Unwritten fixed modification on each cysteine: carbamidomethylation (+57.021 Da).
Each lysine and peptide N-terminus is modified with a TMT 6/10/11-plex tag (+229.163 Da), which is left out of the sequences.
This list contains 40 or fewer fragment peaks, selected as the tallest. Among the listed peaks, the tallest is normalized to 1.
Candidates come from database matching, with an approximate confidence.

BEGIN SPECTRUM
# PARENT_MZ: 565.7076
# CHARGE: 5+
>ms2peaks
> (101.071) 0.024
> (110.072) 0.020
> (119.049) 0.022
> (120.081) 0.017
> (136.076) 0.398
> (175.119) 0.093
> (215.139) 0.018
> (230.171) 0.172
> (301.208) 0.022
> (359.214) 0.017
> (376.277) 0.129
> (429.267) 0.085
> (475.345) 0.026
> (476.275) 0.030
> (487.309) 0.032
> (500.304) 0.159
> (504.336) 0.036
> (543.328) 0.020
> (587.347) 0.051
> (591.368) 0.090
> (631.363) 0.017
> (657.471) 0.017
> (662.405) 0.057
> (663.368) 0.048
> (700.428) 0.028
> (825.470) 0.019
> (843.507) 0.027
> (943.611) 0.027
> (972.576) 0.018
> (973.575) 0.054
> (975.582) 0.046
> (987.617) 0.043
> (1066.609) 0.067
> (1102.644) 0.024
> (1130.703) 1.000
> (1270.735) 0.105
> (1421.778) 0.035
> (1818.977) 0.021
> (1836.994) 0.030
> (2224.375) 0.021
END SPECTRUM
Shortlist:
#1 AQAYQTGKDISTNYYASQK [0.99]
PTMs: only the fixed ones
Error: +0.2 ppm
Cleavages seen: 11 of 18
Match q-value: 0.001
Precursor neutral mass: 2823.502 Da
What each peak is: 376.28 = y(1), 504.34 = y(2), 591.37 = y(3), 662.41 = y(4), 825.47 = y(5), 301.21 = b(1), 429.27 = b(2), 500.30 = b(3), 663.37 = b(4), 1421.78 = b(9), 1836.99 = b(13), 487.31 = y(2)-NH3, 1818.98 = b(13)-H2O, 631.36 = TGKD internal, 101.07 = imm Q, 136.08 = imm Y, 230.17 = intact tag

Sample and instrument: Sample: Homo sapiens. Experimental condition: strain: iPSC line with NKX2-1 GFP and SFTPC tdTomato reporters; material: iPSC-derived alveolar epithelial type 2 cells; genotype: doxycycline-inducible KRAS G12D in AAVS1; extract: whole proteome; tmt mix: doxycycline vs vehicle. The enzyme used for digestion was trypsin. Mass spectrometer used: Q Exactive HF-X. Processing: isotope clusters collapsed and converted to charge 1; other peaks left as measured.